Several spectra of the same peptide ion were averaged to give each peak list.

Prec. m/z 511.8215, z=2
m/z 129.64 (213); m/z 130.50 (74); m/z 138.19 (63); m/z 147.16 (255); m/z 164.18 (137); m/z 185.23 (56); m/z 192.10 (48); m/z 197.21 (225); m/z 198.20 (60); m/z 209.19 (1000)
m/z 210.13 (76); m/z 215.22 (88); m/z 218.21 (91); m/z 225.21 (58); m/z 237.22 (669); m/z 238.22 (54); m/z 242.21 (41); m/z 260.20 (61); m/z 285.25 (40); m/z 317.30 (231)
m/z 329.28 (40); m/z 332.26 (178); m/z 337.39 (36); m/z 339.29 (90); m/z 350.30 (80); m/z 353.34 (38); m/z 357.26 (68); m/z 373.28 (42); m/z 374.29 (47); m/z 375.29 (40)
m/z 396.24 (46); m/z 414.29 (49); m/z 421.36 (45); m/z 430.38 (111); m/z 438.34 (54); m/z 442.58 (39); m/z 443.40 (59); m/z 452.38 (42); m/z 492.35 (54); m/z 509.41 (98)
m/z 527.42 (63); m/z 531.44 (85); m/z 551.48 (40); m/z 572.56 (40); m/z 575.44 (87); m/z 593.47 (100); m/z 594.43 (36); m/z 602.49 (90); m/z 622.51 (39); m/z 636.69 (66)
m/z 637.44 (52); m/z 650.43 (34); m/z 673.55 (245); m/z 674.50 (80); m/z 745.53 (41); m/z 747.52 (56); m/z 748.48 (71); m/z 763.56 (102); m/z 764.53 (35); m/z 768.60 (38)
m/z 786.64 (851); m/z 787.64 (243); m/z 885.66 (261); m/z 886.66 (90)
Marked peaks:
- y1, 147.16
- y2, 260.20
- y3, 317.30
- y4, 430.38
- y5, 531.44
- y6, 602.49
- y7, 673.55
- y7(2+), 337.39
- y8, 786.64
- y9, 885.66
- y9(2+), 443.40
- b2, 237.22
- b3, 350.30
- b4, 421.36
- b5, 492.35
- b6, 593.47
- b8, 763.56
- y2-H2O, 242.21
- y8-H2O, 768.60
- b3-H2O, 332.26
- b6-H2O, 575.44
- b8-H2O, 745.53
- a2, 209.19
- b6 isotope, 594.43
- y7 isotope, 674.50
- b8 isotope, 764.53
- y8 isotope, 787.64
- y9 isotope, 886.66
Ranked matches:
1. HVIAATIGLK	99%
PTMs: none; Monoisotopic mass: 1021.6284 Da; Intensity explained: 68%; Bond coverage: 9 of 9

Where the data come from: Derived from Zea mays. Dissociation method: HCD. Expect fragment mass errors of up to 0.5 m/z.